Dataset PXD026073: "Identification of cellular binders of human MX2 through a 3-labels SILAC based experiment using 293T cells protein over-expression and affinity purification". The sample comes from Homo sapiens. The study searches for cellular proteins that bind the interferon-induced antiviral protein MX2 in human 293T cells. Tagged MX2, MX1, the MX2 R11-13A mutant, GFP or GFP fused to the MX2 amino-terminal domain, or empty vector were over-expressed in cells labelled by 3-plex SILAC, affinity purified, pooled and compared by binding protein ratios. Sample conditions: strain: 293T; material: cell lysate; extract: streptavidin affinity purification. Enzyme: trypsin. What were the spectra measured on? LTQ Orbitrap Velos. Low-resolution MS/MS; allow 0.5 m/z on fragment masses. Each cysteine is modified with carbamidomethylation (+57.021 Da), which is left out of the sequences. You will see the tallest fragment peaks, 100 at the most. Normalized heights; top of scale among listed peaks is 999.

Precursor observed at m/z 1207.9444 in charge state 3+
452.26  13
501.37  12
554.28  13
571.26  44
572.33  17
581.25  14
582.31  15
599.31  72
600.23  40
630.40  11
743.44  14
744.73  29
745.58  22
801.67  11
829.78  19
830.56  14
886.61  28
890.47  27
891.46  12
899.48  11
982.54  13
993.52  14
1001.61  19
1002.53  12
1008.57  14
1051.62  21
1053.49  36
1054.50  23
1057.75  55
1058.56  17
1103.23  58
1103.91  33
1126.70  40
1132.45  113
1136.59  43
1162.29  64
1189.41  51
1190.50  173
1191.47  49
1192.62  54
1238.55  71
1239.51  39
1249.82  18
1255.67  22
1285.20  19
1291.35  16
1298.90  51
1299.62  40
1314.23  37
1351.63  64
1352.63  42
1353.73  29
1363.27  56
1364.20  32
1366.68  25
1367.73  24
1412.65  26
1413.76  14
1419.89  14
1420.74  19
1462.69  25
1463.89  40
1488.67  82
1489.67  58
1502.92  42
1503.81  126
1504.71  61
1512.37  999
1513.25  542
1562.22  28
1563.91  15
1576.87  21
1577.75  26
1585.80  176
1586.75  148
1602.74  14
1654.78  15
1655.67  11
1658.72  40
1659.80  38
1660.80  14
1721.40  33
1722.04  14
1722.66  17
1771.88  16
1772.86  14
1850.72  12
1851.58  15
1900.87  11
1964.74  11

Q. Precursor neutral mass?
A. 3620.811 Da, where the mass equals 3 times (m/z − 1.00728).

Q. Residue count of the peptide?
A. It contains 32 residues.

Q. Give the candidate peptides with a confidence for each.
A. LNSHFPSNESSVSSFTEIGIHLNAYFLETSK(+4)R(+6)
Match confidence: 99%
Other candidates: none in contention

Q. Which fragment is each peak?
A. 599.31 -> b(5), 886.61 -> y(15)^2, 890.47 -> y(7), 891.46 -> y(7) M+1, 1053.49 -> y(8), 1054.50 -> y(8) M+1, 1103.23 -> y(29)^3, 1132.45 -> y(30)^3, 1162.29 -> y(20)^2, 1192.62 -> b(22)^2, 1238.55 -> y(10), 1239.51 -> y(10) M+1, 1298.90 -> y(23)^2, 1299.62 -> b(12), 1351.63 -> y(11), 1352.63 -> y(11) M+1, 1363.27 -> y(24)^2, 1366.68 -> b(25)^2, 1463.89 -> y(26)^2, 1488.67 -> y(12), 1489.67 -> y(12) M+1, 1512.37 -> y(27)^2, 1576.87 -> y(28)-18^2, 1585.80 -> y(28)^2, 1658.72 -> y(14), 1659.80 -> y(14) M+1, 1721.40 -> b(31)^2, 1850.72 -> b(17), 1851.58 -> b(17) M+1

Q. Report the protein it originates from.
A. Interferon-induced GTP-binding protein Mx2 (MX2, P20592), residues 609 to 640.